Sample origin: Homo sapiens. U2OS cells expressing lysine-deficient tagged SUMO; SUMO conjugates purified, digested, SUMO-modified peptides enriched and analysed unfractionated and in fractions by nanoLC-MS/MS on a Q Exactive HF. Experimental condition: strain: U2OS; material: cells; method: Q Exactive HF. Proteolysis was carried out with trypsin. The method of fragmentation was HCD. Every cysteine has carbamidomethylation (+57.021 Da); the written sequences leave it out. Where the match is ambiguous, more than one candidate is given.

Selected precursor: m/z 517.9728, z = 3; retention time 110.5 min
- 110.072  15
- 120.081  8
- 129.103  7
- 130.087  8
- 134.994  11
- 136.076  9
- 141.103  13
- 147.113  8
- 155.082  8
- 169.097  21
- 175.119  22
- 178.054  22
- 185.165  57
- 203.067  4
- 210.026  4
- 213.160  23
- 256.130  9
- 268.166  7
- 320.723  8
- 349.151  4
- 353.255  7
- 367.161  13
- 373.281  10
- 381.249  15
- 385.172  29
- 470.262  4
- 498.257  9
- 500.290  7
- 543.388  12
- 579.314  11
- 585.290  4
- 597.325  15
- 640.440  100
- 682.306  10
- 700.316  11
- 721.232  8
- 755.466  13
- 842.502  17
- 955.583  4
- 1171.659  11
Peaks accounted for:
147.113: y1 +K
373.281: y3 +LL
543.388: y5 +GL
640.440: y6 +P
320.723: y6^2
755.466: y7 +D
842.502: y8 +S
955.583: y9 +L
1171.659: y11 +SE
213.160: b2 +VL
381.249: b4 +PA
597.325: b6 +SE
129.103: y1-H2O
130.087: y1-NH3
579.314: b6-H2O
185.165: a2
353.255: a4
141.103: int. PA-CO
155.082: int. PG
169.097: int. PA
203.067: int. SD
256.130: int. PAS
268.166: int. PGL
385.172: int. PASE
498.257: int. PASEL
585.290: int. PASELS
Candidates:
1. VLPASELSDPGLLLK: 99%
Chemical formula: C71H122N16O22; Calculated monoisotopic mass: 1550.8920 Da; Explained intensity: 75%; Bonds covered: 9 of 14; Source protein: Protein SLX4IP (SLX4IP, Q5VYV7); Residues: 333-347; Organism: Homo sapiens; Measured neutral mass: 1550.897 Da; Order not shown by the fragments: V1-L2, P3-A4, S5-E6, G11-L12